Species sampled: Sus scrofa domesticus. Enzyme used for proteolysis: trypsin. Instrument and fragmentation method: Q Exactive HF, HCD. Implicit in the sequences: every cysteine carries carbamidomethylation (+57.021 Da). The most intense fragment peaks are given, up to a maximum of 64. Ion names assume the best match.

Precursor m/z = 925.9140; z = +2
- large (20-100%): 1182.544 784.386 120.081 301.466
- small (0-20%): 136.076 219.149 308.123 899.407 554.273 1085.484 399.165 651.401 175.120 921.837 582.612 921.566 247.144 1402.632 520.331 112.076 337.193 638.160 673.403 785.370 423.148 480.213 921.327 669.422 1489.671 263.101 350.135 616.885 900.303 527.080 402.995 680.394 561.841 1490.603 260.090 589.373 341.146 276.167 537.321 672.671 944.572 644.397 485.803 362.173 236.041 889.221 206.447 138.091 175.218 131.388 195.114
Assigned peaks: 120.081 Imm-F | 136.076 Imm-Y | 175.120 y1 | 219.149 a2 | 247.144 b2 | 260.090 int. DSG | 263.101 int. FD | 276.167 y2 | 308.123 int. SGY | 350.135 int. FDS | 362.173 b3 | 399.165 int. PWD | 423.148 int. DSGY | 554.273 y4 | 784.386 y6 | 899.407 y7 | 1085.484 y8 | 1182.544 y9 | 1402.632 y11 | 1489.671 y12
Rank 1: VFDSGYPWDMVFMTR
Certainty: confident
Mods: none; Molecular formula: C86H119N19O23S2; Precursor error: -1.8 ppm; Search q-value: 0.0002